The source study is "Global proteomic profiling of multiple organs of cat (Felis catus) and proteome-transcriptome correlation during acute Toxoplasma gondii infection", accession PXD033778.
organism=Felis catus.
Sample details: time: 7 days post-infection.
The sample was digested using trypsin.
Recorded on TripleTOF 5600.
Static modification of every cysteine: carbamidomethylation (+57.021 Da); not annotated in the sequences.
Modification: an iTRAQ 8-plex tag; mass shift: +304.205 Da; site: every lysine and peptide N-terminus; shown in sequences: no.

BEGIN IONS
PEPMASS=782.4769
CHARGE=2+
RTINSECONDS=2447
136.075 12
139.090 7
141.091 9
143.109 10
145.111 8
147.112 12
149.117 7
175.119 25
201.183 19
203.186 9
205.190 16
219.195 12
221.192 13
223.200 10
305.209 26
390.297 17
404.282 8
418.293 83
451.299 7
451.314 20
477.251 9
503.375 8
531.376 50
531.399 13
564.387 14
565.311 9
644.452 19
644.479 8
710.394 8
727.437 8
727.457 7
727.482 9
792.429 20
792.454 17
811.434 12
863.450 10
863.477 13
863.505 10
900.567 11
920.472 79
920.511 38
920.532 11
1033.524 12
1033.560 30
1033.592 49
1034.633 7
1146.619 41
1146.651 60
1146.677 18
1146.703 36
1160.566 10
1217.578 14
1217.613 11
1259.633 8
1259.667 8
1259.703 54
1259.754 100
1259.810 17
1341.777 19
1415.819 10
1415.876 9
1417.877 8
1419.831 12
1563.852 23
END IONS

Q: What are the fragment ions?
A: 175.119 y(1) +R | 565.311 y(5) | 792.429 y(8) +GAV | 863.477 y(9) +A | 920.511 y(10) +G | 1033.592 y(11) +L | 1146.651 y(12) +L | 418.293 b(1) +L | 531.376 b(2) +L | 644.452 b(3) +L | 900.567 b(7) | 477.251 y(4)-NH3 | 390.297 a(1) | 503.375 a(2) | 136.075 imm Y | 305.209 cleaved tag

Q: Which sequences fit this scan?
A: LLLGAGAVAYGVR - 0.99

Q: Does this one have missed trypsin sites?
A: It has none.

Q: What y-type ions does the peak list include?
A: y1, y5, y8, y9, y10, y11 and y12.

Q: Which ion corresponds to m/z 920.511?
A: The identity of the m/z 920.511 peak is y(10): the last 10 residues (GAGAVAYGVR), charge 1+.

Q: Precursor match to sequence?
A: Expected m/z 782.4798; deviation -3.8 ppm.